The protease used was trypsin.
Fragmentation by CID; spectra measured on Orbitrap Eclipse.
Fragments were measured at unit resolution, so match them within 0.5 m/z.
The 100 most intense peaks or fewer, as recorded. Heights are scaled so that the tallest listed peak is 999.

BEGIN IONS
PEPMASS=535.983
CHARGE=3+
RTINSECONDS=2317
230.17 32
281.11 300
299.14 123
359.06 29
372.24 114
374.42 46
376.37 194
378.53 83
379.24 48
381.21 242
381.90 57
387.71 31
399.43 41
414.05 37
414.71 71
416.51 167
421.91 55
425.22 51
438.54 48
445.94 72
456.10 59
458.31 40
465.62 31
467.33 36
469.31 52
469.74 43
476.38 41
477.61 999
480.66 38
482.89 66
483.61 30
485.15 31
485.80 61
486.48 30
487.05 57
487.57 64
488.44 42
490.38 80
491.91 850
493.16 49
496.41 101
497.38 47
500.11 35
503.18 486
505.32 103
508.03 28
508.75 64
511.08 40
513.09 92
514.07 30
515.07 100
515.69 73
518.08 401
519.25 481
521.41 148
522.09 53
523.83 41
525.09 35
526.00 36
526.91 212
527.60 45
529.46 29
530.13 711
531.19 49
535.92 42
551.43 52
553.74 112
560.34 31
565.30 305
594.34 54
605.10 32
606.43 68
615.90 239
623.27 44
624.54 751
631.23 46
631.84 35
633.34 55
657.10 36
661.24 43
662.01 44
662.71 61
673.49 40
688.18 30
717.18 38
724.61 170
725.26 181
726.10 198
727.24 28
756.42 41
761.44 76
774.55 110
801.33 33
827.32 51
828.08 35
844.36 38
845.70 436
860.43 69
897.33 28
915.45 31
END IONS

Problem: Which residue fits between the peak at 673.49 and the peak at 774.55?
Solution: The gap is 101.06, which matches threonine (T), residue mass 101.05.

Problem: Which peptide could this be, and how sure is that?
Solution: [TMT6plex]-QTTITAHFTK[TMT6plex] - 0.99

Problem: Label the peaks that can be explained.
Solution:
  376.37 y1+
  477.61 y2+
  491.91 b7++
  515.07 y7-H2O++
  530.13 precursor-H2O+++
  565.30 b8++
  615.90 b9++ or y9-H2O++
  624.54 y3+
  673.49 b4+
  774.55 b5+
  845.70 b6+

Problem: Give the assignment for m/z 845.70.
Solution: What appears at m/z 845.70 is b6+, namely the first 6 residues (QTTITA), charge 1+.

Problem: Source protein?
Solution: DNA (cytosine-5)-methyltransferase 1 (Dnmt1, P13864), residues 162 to 171.

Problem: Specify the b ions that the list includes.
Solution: b4, b5, b6, b7 and b8.